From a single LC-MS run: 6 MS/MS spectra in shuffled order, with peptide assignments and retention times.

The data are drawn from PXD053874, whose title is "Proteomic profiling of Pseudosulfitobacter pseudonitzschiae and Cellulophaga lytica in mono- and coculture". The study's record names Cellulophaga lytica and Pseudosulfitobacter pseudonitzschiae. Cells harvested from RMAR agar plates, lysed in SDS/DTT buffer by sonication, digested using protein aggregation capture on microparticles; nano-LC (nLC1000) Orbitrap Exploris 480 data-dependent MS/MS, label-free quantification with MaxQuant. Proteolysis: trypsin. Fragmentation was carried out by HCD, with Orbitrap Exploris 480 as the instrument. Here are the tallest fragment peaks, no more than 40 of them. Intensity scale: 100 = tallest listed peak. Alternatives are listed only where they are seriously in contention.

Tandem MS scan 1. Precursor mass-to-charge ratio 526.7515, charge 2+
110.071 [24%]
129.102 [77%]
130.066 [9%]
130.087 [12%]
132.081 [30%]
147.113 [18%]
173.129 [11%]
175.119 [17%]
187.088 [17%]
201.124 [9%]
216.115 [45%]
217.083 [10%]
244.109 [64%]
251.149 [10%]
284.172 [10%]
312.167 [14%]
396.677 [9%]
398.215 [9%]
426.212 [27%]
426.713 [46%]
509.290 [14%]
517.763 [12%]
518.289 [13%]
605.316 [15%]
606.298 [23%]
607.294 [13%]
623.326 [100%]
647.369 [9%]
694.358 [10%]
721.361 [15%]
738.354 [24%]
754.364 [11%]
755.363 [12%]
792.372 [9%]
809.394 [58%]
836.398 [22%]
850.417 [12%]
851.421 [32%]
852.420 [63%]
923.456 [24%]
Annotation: 110.07 imm. H, 129.10 y1-H2O, 130.09 y1-NH3, 147.11 y1, 216.12 a2, 244.11 b2, 284.17 y2, 312.17 y5 2+, 398.22 y3, 606.30 y5-NH3, 623.33 y5, 738.35 y6, 792.37 y7-NH3, 809.39 y7
Top hit: GWADPQNHK (0.99)
Elution time: 11.3 minutes

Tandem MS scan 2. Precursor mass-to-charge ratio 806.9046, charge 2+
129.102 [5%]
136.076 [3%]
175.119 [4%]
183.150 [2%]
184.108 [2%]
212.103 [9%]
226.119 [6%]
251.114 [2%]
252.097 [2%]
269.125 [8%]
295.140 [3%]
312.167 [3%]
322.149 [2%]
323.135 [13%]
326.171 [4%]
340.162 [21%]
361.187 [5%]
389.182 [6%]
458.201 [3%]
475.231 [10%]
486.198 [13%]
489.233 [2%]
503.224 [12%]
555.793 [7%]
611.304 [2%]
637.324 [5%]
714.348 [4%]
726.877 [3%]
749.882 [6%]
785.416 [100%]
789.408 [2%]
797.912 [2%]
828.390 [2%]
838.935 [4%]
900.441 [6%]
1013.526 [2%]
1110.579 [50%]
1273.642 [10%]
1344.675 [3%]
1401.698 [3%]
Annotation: 136.08 imm. Y, 175.12 y1, 184.11 a2, 212.10 b2, 226.12 internal-PGA, 251.11 b3-H2O, 252.10 b3-NH3, 269.13 b3, 312.17 a4, 322.15 b4-H2O, 323.14 b4-NH3, 326.17 internal-PID, 340.16 b4, 389.18 internal-PGAY, 475.23 a5, 486.20 b5-NH3, 489.23 internal-YPID, 503.22 b5, 555.79 y10 2+, 611.30 internal-PPTSLD, 637.32 y11 2+, 749.88 y14 2+, 785.42 y7, 828.39 b8, 900.44 y8, 1013.53 y9, 1110.58 y10, 1273.64 y11, 1344.68 y12, 1401.70 y13
Top hit: NPGAYPIDPPTSLDR (0.99)
Elution time: 27.6 minutes

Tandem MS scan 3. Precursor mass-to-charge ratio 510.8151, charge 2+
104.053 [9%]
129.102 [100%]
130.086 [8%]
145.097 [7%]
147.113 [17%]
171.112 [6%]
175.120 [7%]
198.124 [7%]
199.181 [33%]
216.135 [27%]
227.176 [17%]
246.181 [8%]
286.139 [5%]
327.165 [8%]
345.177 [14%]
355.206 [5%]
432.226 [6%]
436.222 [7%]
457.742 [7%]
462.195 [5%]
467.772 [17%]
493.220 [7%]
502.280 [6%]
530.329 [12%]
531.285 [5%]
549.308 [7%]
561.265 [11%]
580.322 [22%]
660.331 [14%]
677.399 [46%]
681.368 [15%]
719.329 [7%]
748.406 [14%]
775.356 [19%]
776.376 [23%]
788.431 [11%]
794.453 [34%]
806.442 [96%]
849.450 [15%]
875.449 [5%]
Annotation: 129.10 y1-H2O, 130.09 y1-NH3, 147.11 y1, 199.18 a2, 227.18 b2, 327.17 internal-TPQ, 355.21 y3, 580.32 y5, 681.37 y6, 794.45 y7
Top hit: IILTPQHAK (0.99)
Probable second peptide in the scan: SKEFANVVK/2 at m/z 511.29, with 216.14 b2, 246.18 y2, 345.18 b3, 530.33 y5, 677.40 y6, 806.44 y7
Elution time: 13.4 minutes

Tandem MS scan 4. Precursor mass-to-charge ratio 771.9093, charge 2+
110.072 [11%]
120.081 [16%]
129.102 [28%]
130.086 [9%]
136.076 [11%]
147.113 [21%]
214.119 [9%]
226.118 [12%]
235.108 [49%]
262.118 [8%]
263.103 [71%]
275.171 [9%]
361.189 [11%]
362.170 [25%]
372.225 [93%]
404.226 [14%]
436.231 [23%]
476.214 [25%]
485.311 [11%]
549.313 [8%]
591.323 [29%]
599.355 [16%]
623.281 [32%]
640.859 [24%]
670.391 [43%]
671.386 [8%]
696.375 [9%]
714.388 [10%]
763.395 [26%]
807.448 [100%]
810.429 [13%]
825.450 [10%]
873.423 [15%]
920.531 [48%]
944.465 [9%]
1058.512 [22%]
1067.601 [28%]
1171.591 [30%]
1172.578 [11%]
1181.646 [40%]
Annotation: 110.07 imm. H, 120.08 imm. F, 129.10 y1-H2O, 130.09 y1-NH3, 147.11 y1, 214.12 internal-VN, 226.12 internal-PGA, 235.11 a2, 262.12 internal-NF, 263.10 b2, 275.17 y3, 361.19 internal-FVN, 362.17 b3, 372.23 y4, 404.23 y8 2+, 436.23 internal-IHAN, 476.21 b4, 485.31 y5, 591.32 y11 2+, 599.36 y6, 623.28 b5, 640.86 y12 2+, 670.39 y7, 714.39 y13 2+, 763.40 p-NH3 2+, 807.45 y8, 873.42 b7, 920.53 y9, 944.47 b8, 1058.51 b9, 1067.60 y10, 1171.59 b10, 1181.65 y11
Top hit: DFVNFIHANLPGAK (0.99)
Elution time: 37.7 minutes

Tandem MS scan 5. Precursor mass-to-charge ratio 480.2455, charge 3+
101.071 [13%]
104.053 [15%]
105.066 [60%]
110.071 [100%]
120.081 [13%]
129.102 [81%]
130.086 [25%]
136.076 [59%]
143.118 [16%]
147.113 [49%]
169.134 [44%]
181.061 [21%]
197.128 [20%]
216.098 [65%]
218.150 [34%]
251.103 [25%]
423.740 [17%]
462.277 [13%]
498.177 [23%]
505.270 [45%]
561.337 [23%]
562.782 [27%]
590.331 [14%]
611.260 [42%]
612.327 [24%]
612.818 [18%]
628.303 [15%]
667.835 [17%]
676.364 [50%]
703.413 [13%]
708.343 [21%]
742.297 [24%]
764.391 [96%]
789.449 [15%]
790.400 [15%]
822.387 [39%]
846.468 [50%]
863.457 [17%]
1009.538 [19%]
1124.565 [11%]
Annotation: 101.07 imm. Q, 129.10 y1-H2O, 130.09 y1-NH3, 136.08 imm. Y, 147.11 y1, 216.10 b2, 423.74 y8 2+, 505.27 y9 2+, 561.34 y5, 562.78 y10 2+, 612.33 y11 2+, 667.84 y12-NH3 2+, 676.36 y6, 789.45 y7, 846.47 y8, 1009.54 y9, 1124.57 y10
Top hit: SQVDYGLDAQKSK (0.99)
Probable second peptide in the scan: HNMDLMAK/2 at m/z 480.23, with 218.15 y2, 462.28 y4, 498.18 b4, 611.26 b5, 708.34 y6, 822.39 y7
Elution time: 14.3 minutes

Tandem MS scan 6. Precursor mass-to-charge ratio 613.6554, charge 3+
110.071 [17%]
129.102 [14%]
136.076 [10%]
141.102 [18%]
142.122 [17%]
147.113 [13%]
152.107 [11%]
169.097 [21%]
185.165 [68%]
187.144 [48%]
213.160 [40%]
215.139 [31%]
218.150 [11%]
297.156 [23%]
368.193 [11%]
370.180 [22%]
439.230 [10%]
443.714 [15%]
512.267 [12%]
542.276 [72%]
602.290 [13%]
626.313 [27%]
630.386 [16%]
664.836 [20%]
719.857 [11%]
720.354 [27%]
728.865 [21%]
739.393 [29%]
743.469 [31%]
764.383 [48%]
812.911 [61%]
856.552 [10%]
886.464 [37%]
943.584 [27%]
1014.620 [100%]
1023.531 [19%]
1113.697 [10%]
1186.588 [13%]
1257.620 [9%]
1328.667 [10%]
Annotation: 110.07 imm. H, 129.10 y1-H2O, 136.08 imm. Y, 141.10 internal-PA-CO, 147.11 y1, 169.10 internal-PA, 187.14 a2, 215.14 b2, 218.15 y2, 297.16 internal-PAQ, 368.19 internal-PAQA, 439.23 internal-PAQAA, 512.27 y9 2+, 542.28 y15 3+, 602.29 internal-PAQAAY, 626.31 y6, 664.84 y12 2+, 719.86 y13-H2O 2+, 720.35 y13-NH3 2+, 728.87 y13 2+, 739.39 y7, 764.38 y14 2+, 812.91 y15 2+, 886.46 y8, 1023.53 y9, 1186.59 y10, 1257.62 y11, 1328.67 y12
Top hit: LTPAQAAYHFISGYTAK (0.99)
Elution time: 40.7 minutes